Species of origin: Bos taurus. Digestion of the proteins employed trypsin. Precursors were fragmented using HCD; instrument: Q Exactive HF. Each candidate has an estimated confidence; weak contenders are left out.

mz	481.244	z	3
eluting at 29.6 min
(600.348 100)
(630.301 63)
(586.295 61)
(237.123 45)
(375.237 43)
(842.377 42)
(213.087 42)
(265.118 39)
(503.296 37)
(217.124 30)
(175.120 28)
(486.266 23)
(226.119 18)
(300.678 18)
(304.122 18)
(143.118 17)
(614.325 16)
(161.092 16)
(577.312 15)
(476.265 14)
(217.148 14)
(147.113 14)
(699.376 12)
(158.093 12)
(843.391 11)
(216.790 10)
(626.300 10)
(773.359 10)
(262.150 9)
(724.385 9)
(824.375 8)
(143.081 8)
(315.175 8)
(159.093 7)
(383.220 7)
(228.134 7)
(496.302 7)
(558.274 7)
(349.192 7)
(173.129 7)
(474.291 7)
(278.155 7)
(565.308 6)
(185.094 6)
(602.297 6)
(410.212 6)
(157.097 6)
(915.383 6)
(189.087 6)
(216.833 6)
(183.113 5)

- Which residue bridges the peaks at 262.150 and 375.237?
  The gap amounts to 113.087; the matching residue is leucine or isoleucine (L/I) at residue mass 113.084.

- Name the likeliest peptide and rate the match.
  TGRWEPDPQLSR
How sure: 0.99

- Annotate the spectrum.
  600.348 (y5), 630.301 (b5), 375.237 (y3), 842.377 (b7), 213.087 (int(PD)), 503.296 (y4), 175.120 (y1), 486.266 (y4-NH3), 226.119 (int(PQ)), 300.678 (y5++), 158.093 (b3++), 262.150 (y2), 824.375 (b7-H2O), 315.175 (b3), 159.093 (immonium W), 185.094 (int(PD-CO))

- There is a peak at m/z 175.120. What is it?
  m/z: 175.120 | Ion: y1 | Description: the last residue (R), charge 1+